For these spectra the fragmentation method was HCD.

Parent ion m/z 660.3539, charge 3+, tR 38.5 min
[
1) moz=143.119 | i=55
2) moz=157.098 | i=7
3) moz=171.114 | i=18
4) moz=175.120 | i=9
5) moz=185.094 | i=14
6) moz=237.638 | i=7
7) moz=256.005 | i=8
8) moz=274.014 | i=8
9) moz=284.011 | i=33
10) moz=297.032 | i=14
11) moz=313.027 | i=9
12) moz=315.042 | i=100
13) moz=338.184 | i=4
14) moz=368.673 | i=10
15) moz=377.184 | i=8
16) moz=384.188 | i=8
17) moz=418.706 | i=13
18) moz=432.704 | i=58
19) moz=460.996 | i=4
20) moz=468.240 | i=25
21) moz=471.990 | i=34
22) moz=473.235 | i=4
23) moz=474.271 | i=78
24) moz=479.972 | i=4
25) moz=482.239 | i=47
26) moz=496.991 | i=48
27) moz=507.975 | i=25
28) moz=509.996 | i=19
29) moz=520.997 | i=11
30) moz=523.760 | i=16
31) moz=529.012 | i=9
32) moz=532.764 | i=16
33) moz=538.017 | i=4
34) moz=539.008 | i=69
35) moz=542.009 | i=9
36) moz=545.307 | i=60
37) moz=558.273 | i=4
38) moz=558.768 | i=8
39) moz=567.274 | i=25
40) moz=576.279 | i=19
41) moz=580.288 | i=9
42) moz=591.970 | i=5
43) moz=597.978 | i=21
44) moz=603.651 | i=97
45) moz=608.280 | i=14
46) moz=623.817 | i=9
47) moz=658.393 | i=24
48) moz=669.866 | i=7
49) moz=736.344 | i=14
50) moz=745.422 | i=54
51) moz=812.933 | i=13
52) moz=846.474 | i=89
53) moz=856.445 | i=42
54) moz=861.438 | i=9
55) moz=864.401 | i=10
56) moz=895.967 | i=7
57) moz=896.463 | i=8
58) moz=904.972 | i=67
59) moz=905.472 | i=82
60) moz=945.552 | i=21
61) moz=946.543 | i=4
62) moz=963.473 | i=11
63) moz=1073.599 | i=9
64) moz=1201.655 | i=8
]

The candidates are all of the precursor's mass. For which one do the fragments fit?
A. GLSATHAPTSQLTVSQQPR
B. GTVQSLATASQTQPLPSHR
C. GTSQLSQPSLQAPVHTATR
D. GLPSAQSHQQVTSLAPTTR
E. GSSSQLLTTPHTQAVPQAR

D fits best. b and y ion matches: 4 for A, 3 for B, 1 for C, 15 for D and 1 for E.

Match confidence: 99%
Interpreted peaks: 175.120 [y1], 474.271 [y4], 237.638 [y4^2+], 545.307 [y5], 658.393 [y6], 745.422 [y7], 846.474 [y8], 945.552 [y9], 1073.599 [y10], 1201.655 [y11], 669.866 [y12^2+], 812.933 [y15^2+], 856.445 [y16^2+], 904.972 [y17^2+], 603.651 [y17^3+], 171.114 [b2], 895.967 [y17-H2O^2+], 896.463 [y17-NH3^2+], 143.119 [a2], 384.188 [int(PSAQ)], 608.280 [int(PSAQSH)], 905.472 [y17^2+ M+1]